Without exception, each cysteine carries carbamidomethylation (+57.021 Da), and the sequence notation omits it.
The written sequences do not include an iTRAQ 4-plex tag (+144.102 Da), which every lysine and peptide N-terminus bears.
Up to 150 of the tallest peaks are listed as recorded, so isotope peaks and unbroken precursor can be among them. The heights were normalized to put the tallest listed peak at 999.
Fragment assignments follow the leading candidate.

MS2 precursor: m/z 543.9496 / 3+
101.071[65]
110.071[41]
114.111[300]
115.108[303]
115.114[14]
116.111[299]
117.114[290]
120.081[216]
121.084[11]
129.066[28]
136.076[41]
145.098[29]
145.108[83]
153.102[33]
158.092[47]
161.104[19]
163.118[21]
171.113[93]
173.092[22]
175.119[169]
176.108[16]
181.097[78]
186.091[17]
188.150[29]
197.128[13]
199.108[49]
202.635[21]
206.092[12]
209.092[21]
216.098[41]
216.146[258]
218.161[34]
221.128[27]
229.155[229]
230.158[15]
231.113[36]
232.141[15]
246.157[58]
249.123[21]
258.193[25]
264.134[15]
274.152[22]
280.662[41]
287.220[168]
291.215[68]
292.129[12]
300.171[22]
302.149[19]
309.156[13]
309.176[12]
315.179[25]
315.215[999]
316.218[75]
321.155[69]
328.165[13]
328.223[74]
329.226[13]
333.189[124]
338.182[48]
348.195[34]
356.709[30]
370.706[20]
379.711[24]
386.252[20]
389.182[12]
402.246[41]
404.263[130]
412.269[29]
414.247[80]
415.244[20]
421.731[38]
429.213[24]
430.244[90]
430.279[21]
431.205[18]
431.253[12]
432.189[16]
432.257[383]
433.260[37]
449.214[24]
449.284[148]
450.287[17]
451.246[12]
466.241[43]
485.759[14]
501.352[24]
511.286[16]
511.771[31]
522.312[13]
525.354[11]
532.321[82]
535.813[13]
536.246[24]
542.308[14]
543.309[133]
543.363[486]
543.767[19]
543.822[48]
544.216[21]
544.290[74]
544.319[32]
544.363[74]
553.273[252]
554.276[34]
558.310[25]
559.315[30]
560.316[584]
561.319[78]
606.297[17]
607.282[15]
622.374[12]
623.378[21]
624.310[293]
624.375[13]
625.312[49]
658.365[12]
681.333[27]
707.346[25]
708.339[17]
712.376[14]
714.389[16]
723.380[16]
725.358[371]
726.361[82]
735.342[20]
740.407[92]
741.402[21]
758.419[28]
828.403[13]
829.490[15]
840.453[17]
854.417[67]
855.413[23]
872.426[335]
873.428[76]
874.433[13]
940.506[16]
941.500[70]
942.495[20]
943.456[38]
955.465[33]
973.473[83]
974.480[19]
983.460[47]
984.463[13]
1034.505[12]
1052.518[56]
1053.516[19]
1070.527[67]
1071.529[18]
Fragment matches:
175.12	y1
338.18	y2
466.24	y3
553.27	y4
624.31	y5
725.36	y6
872.43	y7
973.47	y8
1070.53	y9
246.16	b1
333.19	b2
432.26	b3
560.32	b4
758.42	b6
158.09	y1-17
321.16	y2-17
449.21	y3-17
536.25	y4-17
606.30	y5-18
607.28	y5-17
707.35	y6-18
854.42	y7-18
955.47	y8-18
1052.52	y9-18
315.18	b2-18
414.25	b3-18
542.31	b4-18
740.41	b6-18
218.16	a1
404.26	a3
532.32	a4
145.10	TA-28 internal
171.11	PT-28 internal
173.09	TA internal
181.10	PT-18 internal
199.11	PT internal
216.10	SQ internal
221.13	TF-28 internal
231.11	TF-18 internal
249.12	TF internal
264.13	QY-28 internal
292.13	QY internal
101.07	imm. Q
120.08	imm. F
136.08	imm. Y
145.11	tag ion
114.11	tag reporter
115.11	tag reporter
115.11	tag reporter
116.11	tag reporter
117.11	tag reporter
121.08	imm. F M+1
433.26	b3 M+1
554.28	y4 M+1
561.32	b4 M+1
625.31	y5 M+1
726.36	y6 M+1
855.41	y7-18 M+1
873.43	y7 M+1
874.43	y7 M+2
974.48	y8 M+1
1053.52	y9-18 M+1
1071.53	y9 M+1
Proposed peptides: {"TSVQPTFTASQYR": "99%"}
Elemental formula: C69[13C]3H112N19[15N]O23
Precursor error: -0.6 ppm
Matched intensity: 58%
Cleavages seen: 12 of 12
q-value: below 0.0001
From protein: E3 ubiquitin-protein ligase UBR4 (Ubr4, A2AN08)
Protein positions: 3842-3854
Measured neutral mass: 1628.827 Da

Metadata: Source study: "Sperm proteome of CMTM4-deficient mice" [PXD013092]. Species sampled: Mus musculus. Recorded for this sample: material: sperm; itraq mix: Cmtm4 knockout and wild type. Digestion protease: trypsin. Instrument: Q Exactive.